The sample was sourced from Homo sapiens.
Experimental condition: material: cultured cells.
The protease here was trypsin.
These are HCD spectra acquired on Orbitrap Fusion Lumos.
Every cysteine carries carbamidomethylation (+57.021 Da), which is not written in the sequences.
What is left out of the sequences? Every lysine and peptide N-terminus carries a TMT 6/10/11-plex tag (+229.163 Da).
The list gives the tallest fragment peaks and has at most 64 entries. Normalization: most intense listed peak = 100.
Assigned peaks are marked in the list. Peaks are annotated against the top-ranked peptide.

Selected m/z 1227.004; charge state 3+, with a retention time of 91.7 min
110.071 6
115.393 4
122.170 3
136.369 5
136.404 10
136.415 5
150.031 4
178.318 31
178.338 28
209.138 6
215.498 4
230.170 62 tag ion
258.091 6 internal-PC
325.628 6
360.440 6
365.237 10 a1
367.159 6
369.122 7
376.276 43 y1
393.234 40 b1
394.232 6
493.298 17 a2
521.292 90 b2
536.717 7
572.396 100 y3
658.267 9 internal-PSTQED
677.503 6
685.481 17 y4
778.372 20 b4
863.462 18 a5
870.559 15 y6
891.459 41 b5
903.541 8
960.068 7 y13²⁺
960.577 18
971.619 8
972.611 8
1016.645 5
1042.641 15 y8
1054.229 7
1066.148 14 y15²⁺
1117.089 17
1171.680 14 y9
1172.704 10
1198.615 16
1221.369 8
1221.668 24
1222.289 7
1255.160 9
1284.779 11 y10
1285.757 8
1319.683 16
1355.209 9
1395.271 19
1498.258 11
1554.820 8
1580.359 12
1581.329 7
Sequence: YQPCLPSTQEDVINKYLEATGQLPVK, probability 99%
PTMs: only the fixed ones | Theoretical neutral mass: 3677.9947 Da | Explained intensity: 59% | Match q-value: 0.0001 | Protein: Elongation factor G, mitochondrial (GFM1, Q96RP9) | Position in protein: 720-745 | Taxon: Homo sapiens | Precursor neutral mass: 3677.990 Da | Order not shown by the fragments: P3-C4, P6-D11, V12-I13, N14-Y16, A19-T20, G21-Q22, P24-V25